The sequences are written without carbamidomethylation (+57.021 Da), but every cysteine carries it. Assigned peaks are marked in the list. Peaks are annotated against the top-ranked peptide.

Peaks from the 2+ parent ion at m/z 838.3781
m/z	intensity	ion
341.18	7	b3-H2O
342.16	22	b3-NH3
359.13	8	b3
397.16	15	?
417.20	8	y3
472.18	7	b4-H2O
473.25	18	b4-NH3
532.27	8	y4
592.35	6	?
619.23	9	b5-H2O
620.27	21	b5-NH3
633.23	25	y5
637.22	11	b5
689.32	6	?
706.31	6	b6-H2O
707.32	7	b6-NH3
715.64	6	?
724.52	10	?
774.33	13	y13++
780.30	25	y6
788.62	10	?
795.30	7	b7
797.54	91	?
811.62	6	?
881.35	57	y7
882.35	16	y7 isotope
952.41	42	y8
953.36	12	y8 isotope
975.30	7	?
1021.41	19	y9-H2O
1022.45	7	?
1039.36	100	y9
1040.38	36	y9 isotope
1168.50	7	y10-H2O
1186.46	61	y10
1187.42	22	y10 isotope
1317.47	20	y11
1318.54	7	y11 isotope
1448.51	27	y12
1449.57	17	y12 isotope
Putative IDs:
1) QVMMFSATM[Oxidation]TDELR (confidence 99%)
Modifications: oxidation on M9; Precursor error: +0.1 ppm; Explained intensity: 80%; Bonds covered: 11 of 13; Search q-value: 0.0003; Source protein: RNA helicase (TCDM_04204, V5B1V6); Location: 219-232; Precursor neutral mass: 1674.742 Da

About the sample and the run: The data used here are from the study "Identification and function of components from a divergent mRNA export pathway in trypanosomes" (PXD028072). Source organism: Trypanosoma cruzi Dm28c. Experimental condition: strain: Dm28c; treatment: pull-down bait TcSub2. Protein digestion was performed with trypsin. MS instrument: LTQ Orbitrap XL ETD. The fragment scans are low resolution (about ±0.5 m/z).